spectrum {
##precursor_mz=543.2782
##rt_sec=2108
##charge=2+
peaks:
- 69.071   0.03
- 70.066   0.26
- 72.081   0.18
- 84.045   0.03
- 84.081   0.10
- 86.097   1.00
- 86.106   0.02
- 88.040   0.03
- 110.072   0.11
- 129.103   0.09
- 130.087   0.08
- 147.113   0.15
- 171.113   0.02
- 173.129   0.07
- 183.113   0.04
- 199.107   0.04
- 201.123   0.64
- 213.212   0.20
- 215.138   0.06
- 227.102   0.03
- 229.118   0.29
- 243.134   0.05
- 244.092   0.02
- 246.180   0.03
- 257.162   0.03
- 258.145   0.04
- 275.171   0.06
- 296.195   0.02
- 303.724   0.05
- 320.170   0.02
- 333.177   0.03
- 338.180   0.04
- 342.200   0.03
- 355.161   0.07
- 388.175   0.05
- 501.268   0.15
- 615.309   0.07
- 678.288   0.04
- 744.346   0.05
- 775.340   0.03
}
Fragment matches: 147.113 = y1 +K; 275.171 = y2 +Q; 501.268 = y4 +PE; 615.309 = y5 +N; 744.346 = y6 +E; 229.118 = b2 +DL; 342.200 = b3 +I; 129.103 = y1-H2O; 130.087 = y1-NH3; 257.162 = y2-H2O; 258.145 = y2-NH3; 88.040 = a1; 201.123 = a2; 199.107 = internal PE-CO; 215.138 = internal IE-CO; 227.102 = internal PE; 243.134 = internal IE; 244.092 = internal EN; 355.161 = internal PEQ; 70.066 = imm P; 84.045 = imm E-H2O; 84.081 = imm K-NH3; 86.097 = imm L/I
Interpretation: DLIENPEQK
Probability: 99%
Mods: none
Chemical formula: C46H76N12O18
Backbone bonds with an ion: 6 of 8
Observed mass: 1084.542 Da
Residues the ladder does not order: D1-L2, P6-E7

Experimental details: The sample analysed here came from Fructobacillus tropaeoli. Recorded for this sample: strain: CRL 2034; material: cell-free extract; medium: MRSf; time: 24 h growth; extract: size-exclusion chromatography selenium peak fraction, trypsin digest. Cleavage enzyme: trypsin. Mass spectrometer Q Exactive HF, fragmentation HCD.